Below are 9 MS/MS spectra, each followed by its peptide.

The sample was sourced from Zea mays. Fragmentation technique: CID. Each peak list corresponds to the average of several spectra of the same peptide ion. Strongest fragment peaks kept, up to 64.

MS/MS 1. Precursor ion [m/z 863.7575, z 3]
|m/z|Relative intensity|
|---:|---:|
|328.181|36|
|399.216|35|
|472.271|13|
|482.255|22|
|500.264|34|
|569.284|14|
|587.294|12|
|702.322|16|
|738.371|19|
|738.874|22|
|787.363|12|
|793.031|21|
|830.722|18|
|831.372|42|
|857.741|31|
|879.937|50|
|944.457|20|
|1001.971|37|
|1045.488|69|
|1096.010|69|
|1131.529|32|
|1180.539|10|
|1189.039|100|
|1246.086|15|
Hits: {"VLDATSDEPWGPHGSALSELAHATK": "good, 90%"}
Molecular formula: C113H173N31O39
Cleavages seen: 9 of 24
Order not fixed by the main ion series: P9-W10, G11-K25
Interpreted peaks: 738.371 y15 2+ | 879.937 y17 2+ | 944.457 y18 2+ | 1001.971 y19 2+ | 1045.488 y20 2+ | 1096.010 y21 2+ | 1131.529 y22 2+ | 1189.039 y23 2+ | 793.031 y23 3+ | 830.722 y24 3+ | 328.181 b3 | 399.216 b4 | 500.264 b5 | 587.294 b6 | 702.322 b7 | 831.372 b8 | 1180.539 y23-NH3 2+ | 482.255 b5-H2O | 569.284 b6-H2O | 472.271 a5 | 857.741 precursor-H2O 3+ | 738.874 y15 2+ iso1

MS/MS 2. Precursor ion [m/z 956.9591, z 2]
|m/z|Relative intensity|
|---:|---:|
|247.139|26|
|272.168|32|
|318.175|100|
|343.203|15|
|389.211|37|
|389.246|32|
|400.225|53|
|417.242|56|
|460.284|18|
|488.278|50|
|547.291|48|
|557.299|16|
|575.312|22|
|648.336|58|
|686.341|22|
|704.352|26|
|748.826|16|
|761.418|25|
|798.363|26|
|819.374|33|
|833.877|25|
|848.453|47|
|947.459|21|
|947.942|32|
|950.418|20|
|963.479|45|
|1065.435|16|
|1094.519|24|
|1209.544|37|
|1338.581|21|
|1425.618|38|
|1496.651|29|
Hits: {"VFAVASEDMDSLTFGAPR": "firm, 99%"}
Molecular formula: C84H129N21O28S
Cleavages seen: 15 of 17
Protein: Flap endonuclease 1 (FEN1, B4FHY0)
Taxon: Zea mays
Order not fixed by the main ion series: V1-F2, P17-R18
Interpreted peaks: 272.168 y2 | 343.203 y3 | 400.225 y4 | 547.291 y5 | 648.336 y6 | 761.418 y7 | 848.453 y8 | 963.479 y9 | 1094.519 y10 | 1209.544 y11 | 1338.581 y12 | 1425.618 y13 | 1496.651 y14 | 748.826 y14 2+ | 798.363 y15 2+ | 833.877 y16 2+ | 247.139 b2 | 318.175 b3 | 417.242 b4 | 488.278 b5 | 575.312 b6 | 704.352 b7 | 819.374 b8 | 950.418 b9 | 1065.435 b10 | 557.299 b6-H2O | 686.341 b7-H2O | 389.246 a4 | 460.284 a5 | 947.942 precursor-H2O 2+ | 389.211 int FAVA

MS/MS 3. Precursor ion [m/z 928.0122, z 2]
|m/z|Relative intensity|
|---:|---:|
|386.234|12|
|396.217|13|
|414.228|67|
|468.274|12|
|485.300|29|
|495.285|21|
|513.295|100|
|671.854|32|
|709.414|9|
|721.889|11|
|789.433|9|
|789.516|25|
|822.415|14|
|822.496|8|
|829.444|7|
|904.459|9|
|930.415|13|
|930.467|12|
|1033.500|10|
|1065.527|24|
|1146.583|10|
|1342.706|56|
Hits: {"VVGSAVPVLEDEATLSLR": "good, 90%"}
Molecular formula: C81H139N21O28
Cleavages seen: 6 of 17
Order not fixed by the main ion series: V1-A5, P7-V8, E12-R18
Interpreted peaks: 789.433 y7 | 904.459 y8 | 1033.500 y9 | 1146.583 y10 | 1342.706 y12 | 671.854 y12 2+ | 414.228 b5 | 513.295 b6 | 709.414 b8 | 822.496 b9 | 396.217 b5-H2O | 495.285 b6-H2O | 386.234 a5 | 485.300 a6

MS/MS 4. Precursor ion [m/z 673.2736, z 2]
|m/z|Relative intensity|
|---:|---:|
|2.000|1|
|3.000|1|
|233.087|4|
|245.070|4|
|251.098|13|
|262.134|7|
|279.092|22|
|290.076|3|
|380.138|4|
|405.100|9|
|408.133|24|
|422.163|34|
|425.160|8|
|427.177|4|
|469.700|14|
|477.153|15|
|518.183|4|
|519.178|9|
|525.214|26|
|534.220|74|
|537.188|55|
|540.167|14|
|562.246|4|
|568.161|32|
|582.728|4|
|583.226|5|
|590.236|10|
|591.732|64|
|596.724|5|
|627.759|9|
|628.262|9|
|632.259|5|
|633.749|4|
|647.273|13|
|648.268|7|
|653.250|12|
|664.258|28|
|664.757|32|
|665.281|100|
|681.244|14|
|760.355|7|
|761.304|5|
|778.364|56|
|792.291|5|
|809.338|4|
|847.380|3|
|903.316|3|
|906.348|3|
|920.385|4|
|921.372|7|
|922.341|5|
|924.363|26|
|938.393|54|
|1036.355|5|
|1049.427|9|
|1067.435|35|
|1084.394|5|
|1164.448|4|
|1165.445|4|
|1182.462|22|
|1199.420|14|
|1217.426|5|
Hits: {"YDEC[Carbamidomethyl]IKDC[Carbamidomethyl]DK": "firm, 99%"}
Molecular formula: C54H84N14O22S2
Cleavages seen: 9 of 9
Order not fixed by the main ion series: none
Interpreted peaks: 262.134 y2 | 422.163 y3 | 537.188 y4 | 665.281 y5 | 778.364 y6 | 938.393 y7 | 469.700 y7 2+ | 1067.435 y8 | 534.220 y8 2+ | 1182.462 y9 | 591.732 y9 2+ | 279.092 b2 | 408.133 b3 | 568.161 b4 | 681.244 b5 | 809.338 b6 | 924.363 b7 | 1084.394 b8 | 1199.420 b9 | 519.178 y4-H2O | 647.273 y5-H2O | 760.355 y6-H2O | 920.385 y7-H2O | 921.372 y7-NH3 | 1049.427 y8-H2O | 525.214 y8-H2O 2+ | 1164.448 y9-H2O | 582.728 y9-H2O 2+ | 906.348 b7-H2O | 251.098 a2 | 380.138 a3 | 540.167 a4 | 653.250 a5 | 664.258 precursor-H2O 2+ | 245.070 int DE | 290.076 int EC[Carbamidomethyl] | 405.100 int DEC[Carbamidomethyl] | 518.183 int DEC[Carbamidomethyl]I | 583.226 y9-H2O 2+ iso1 | 648.268 y5-H2O iso1 | 664.757 precursor-H2O 2+ iso1 | 1165.445 y9-H2O iso1

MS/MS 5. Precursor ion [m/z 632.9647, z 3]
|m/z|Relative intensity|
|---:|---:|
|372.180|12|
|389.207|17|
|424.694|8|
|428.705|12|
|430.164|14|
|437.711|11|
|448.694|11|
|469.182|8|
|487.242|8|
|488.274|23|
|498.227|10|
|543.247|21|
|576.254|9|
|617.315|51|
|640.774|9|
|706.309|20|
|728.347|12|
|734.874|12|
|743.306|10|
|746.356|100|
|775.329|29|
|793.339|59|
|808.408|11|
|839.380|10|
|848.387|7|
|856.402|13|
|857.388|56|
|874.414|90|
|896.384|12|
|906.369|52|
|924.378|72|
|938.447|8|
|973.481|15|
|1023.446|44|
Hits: {"YEHLYSMVQEEVQNK": "firm, 99%"}
Molecular formula: C83H125N21O28S
Cleavages seen: 10 of 14
Order not fixed by the main ion series: Y1-H3, Q13-K15
Interpreted peaks: 389.207 y3 | 488.274 y4 | 617.315 y5 | 746.356 y6 | 874.414 y7 | 437.711 y7 2+ | 973.481 y8 | 487.242 y8 2+ | 430.164 b3 | 543.247 b4 | 706.309 b5 | 793.339 b6 | 924.378 b7 | 1023.446 b8 | 576.254 b9 2+ | 640.774 b10 2+ | 372.180 y3-NH3 | 728.347 y6-H2O | 856.402 y7-H2O | 857.388 y7-NH3 | 428.705 y7-H2O 2+ | 775.329 b6-H2O | 906.369 b7-H2O | 896.384 a7

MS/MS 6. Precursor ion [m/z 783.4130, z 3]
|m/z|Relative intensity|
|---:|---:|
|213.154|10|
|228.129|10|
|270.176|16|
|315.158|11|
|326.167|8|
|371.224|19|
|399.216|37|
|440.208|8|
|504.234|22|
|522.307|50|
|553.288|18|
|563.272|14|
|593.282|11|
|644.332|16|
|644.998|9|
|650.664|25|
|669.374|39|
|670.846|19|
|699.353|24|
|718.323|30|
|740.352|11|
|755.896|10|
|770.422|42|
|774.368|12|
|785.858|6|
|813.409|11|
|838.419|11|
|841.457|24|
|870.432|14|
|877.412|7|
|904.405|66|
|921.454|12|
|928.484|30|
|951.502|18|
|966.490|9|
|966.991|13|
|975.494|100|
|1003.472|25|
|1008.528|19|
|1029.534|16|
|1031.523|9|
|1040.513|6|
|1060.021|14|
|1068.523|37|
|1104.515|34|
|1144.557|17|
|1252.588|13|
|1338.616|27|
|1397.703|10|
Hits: {"VLGEPIDNLGPVDTSATFPIHR": "firm, 99%"}
Molecular formula: C105H166N28O33
Cleavages seen: 14 of 21
Protein: ATP synthase subunit beta, chloroplastic (atpB, P00827)
Taxon: Zea mays
Order not fixed by the main ion series: V1-L2, P5-I6, D7-N8, P11-V12, P19-R22
Interpreted peaks: 522.307 y4 | 669.374 y5 | 770.422 y6 | 841.457 y7 | 928.484 y8 | 1029.534 y9 | 1144.557 y10 | 670.846 y12 2+ | 1397.703 y13 | 699.353 y13 2+ | 755.896 y14 2+ | 870.432 y16 2+ | 975.494 y18 2+ | 1068.523 y20 2+ | 213.154 b2 | 270.176 b3 | 399.216 b4 | 838.419 b8 | 951.502 b9 | 1008.528 b10 | 966.490 y18-H2O 2+ | 966.991 y18-NH3 2+ | 1060.021 y20-NH3 2+ | 371.224 a4 | 228.129 int NL | 326.167 int PID | 440.208 int PIDN | 553.288 int PIDNL

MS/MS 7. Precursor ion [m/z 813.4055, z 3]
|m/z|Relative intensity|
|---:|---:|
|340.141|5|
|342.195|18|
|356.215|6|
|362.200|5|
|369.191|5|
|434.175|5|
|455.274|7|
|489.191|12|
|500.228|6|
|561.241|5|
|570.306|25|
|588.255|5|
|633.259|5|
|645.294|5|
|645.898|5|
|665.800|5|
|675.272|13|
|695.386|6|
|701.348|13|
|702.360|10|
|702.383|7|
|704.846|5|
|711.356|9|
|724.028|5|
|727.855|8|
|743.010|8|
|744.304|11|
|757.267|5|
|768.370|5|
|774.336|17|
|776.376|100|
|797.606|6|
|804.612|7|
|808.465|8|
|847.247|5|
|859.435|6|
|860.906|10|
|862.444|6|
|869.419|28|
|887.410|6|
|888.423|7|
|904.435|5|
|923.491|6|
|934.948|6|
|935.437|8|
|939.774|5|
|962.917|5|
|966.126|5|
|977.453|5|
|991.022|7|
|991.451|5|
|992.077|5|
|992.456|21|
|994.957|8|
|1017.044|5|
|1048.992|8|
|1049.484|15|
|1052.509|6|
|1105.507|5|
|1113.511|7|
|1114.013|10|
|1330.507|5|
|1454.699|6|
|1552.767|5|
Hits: {"VIELDMWPN[Deamidated]STIDDINIVHGR": "firm, 99%"}
Molecular formula: C107H168N28O35S
Cleavages seen: 11 of 20
Order not fixed by the main ion series: V1-I2, N9-D13, N16-V18, H19-R21
Interpreted peaks: 369.191 y3 | 695.386 y6 | 808.465 y7 | 923.491 y8 | 1454.699 y13 | 727.855 y13 2+ | 776.376 y14 2+ | 869.419 y15 2+ | 934.948 y16 2+ | 992.456 y17 2+ | 1048.992 y18 2+ | 1113.511 y19 2+ | 342.195 b3 | 455.274 b4 | 570.306 b5 | 701.348 b6 | 887.410 b7 | 860.906 y15-NH3 2+ | 859.435 a7 | 356.215 int IEL | 489.191 int ELDM | 702.360 b6 iso1 | 935.437 y16 2+ iso1 | 1049.484 y18 2+ iso1 | 1114.013 y19 2+ iso1

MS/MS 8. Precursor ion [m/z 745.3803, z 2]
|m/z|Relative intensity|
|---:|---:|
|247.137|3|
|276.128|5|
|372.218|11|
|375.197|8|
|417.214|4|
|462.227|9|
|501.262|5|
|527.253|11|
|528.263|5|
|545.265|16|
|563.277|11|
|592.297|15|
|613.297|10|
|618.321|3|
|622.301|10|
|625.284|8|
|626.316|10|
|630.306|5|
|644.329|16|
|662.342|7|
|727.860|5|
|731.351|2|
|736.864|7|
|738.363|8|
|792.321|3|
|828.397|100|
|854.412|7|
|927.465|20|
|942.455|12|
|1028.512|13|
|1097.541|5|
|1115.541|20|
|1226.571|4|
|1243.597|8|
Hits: {"VFQSTVPTEEPQK": "firm, 99%"}
Molecular formula: C66H104N16O23
Cleavages seen: 9 of 12
Order not fixed by the main ion series: V1-F2, P11-K13
Interpreted peaks: 372.218 y3 | 501.262 y4 | 630.306 y5 | 731.351 y6 | 828.397 y7 | 927.465 y8 | 1028.512 y9 | 1115.541 y10 | 1243.597 y11 | 622.301 y11 2+ | 247.137 b2 | 375.197 b3 | 462.227 b4 | 563.277 b5 | 662.342 b6 | 1097.541 y10-H2O | 1226.571 y11-NH3 | 545.265 b5-H2O | 644.329 b6-H2O | 736.864 precursor-NH3 2+ | 276.128 int FQ

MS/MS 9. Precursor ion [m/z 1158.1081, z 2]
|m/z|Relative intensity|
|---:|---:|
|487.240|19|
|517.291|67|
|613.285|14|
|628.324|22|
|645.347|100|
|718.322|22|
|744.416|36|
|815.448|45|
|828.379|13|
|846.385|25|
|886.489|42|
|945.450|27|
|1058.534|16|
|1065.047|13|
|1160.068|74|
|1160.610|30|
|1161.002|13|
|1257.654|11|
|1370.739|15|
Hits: {"VSASAAGSSGAVIEEIAAVQPTTAK": "good, 90%"}
Molecular formula: C98H167N27O37
Cleavages seen: 11 of 24
Order not fixed by the main ion series: V1-S2, A3-A6, G7-S9, G10-A11, E14-I16, P21-K25
Interpreted peaks: 517.291 y5 | 645.347 y6 | 744.416 y7 | 815.448 y8 | 886.489 y9 | 1257.654 y12 | 1370.739 y13 | 1065.047 y23 2+ | 487.240 b6 | 718.322 b9 | 846.385 b11 | 945.450 b12 | 1058.534 b13 | 628.324 y6-NH3 | 613.285 b8-H2O | 828.379 b11-H2O